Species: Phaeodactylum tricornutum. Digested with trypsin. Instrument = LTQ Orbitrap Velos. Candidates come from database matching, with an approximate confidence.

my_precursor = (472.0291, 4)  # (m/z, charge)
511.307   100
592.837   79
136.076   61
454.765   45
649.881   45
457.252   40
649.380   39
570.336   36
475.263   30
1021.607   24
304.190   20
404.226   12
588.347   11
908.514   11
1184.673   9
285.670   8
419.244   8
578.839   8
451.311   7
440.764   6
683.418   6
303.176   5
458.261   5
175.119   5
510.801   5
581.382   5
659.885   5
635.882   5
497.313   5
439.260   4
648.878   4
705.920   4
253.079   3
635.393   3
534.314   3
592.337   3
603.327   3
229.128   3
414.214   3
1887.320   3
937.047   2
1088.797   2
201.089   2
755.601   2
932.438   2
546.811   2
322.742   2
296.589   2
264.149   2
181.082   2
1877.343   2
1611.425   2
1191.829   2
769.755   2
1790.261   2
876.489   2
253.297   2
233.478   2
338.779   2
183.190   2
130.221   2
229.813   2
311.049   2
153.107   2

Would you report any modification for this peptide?
Yes. Modification entry: an iTRAQ 8-plex tag on the N-terminus.

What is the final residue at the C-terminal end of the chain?
R, arginine.

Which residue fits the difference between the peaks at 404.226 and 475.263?
The gap comes to 71.037. The residue that fits is alanine (A), residue mass 71.037.

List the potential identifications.
[+304.2054]-RVNYALYLLATGAR
Confidence in the match: almost certain

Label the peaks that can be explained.
- 175.12: y1
- 303.18: y3
- 404.23: y4
- 475.26: y5
- 588.35: y6
- 419.24: b4(2+)
- 908.51: b5
- 454.77: b5(2+)
- 1021.61: b6
- 511.31: b6(2+)
- 1184.67: b7
- 592.84: b7(2+)
- 649.38: b8(2+)
- 705.92: b9(2+)
- 229.13: y2-17
- 457.25: y5-18
- 570.34: y6-18
- 285.67: y6-18(2+)
- 683.42: y7-18
- 136.08: Y immonium
- 649.88: b8(2+)+i

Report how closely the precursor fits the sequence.
Theoretical m/z = 472.0295, thus error = -0.8 ppm.